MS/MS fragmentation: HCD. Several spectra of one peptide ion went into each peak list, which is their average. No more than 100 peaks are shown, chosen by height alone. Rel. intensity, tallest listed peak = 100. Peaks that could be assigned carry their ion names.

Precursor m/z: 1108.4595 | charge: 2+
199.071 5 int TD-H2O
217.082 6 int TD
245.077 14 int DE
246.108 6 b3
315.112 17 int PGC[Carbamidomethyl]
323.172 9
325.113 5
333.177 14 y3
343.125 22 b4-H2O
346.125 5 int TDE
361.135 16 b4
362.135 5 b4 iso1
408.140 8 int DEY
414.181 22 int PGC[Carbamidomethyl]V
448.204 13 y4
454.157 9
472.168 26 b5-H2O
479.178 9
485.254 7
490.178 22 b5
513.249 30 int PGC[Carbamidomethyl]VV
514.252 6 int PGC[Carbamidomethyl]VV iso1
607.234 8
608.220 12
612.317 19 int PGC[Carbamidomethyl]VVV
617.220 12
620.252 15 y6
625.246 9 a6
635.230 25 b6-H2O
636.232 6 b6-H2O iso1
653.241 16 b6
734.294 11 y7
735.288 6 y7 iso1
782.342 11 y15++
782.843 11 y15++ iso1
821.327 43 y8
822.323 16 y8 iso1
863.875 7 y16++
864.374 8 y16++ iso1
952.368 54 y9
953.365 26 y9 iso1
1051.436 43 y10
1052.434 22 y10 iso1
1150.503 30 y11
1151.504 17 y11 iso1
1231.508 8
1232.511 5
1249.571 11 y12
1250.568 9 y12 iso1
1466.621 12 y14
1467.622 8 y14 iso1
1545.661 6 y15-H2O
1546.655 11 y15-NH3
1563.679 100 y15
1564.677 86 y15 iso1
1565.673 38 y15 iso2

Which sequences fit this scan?
* SGTDEYPGC[Carbamidomethyl]VVVMSNGDDGEK: 99%

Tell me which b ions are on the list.
b3, b4, b5 and b6.